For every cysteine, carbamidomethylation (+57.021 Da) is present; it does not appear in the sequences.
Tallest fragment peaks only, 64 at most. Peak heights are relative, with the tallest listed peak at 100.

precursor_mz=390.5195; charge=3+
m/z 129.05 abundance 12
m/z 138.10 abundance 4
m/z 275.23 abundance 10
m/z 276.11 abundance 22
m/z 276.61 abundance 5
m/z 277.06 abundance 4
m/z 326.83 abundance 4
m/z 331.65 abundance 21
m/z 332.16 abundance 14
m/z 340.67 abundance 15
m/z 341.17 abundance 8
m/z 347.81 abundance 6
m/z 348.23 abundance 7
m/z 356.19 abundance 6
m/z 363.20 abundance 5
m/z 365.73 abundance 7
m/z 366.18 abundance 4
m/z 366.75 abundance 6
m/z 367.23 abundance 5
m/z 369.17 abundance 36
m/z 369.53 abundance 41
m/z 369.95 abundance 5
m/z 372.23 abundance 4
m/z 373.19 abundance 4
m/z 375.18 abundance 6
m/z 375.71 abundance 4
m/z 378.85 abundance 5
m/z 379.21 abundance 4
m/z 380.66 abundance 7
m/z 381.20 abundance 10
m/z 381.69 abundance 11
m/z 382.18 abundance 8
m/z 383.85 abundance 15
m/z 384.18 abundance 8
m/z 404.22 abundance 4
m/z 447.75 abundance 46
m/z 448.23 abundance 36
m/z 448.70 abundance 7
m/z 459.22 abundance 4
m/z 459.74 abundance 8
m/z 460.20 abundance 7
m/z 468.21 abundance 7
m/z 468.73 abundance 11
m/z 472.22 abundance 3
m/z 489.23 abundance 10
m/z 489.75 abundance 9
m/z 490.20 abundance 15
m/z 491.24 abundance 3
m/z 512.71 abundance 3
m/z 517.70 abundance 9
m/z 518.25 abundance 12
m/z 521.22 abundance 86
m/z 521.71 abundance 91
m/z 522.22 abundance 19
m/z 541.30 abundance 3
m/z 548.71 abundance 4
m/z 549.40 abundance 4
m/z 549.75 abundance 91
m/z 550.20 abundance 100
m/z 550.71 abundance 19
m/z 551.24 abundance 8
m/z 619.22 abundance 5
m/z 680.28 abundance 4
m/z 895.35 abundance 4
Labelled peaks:
m/z 275.23: y2
m/z 404.22: y3
m/z 680.28: y5
m/z 340.67: y5^2
m/z 447.75: y7^2
m/z 521.71: y8^2
m/z 550.20: y9^2
m/z 129.05: b2
m/z 276.11: b3
m/z 375.18: b4
m/z 490.20: b5
m/z 619.22: b6
m/z 383.85: b7^2
m/z 895.35: b8
m/z 331.65: y5-H2O^2
m/z 472.22: b5-H2O
m/z 491.24: b5 13C
Top candidate: AGM[Oxidation]VDEFEKK - 99%
Modifications: oxidation on M3
Elemental formula: C50H80N12O18S
Error: -5.8 ppm
Share of listed intensity explained: 39%
Backbone bonds with an ion: 8 of 9
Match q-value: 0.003
Order taken from the database: none

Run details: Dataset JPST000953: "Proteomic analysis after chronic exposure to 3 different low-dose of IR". The study examines how chronic exposure to low-dose ionizing radiation changes the whole-body proteome of medaka fish. Fish were exposed for 190 days to one of three dose rates (2.25, 21.01 or 204.3 mGy/day), and whole-body proteomes were analysed. The sample: organism: Oryzias latipes; material: whole body. The peptides result from digestion with trypsin. The fragment scans are low resolution (about ±0.5 m/z).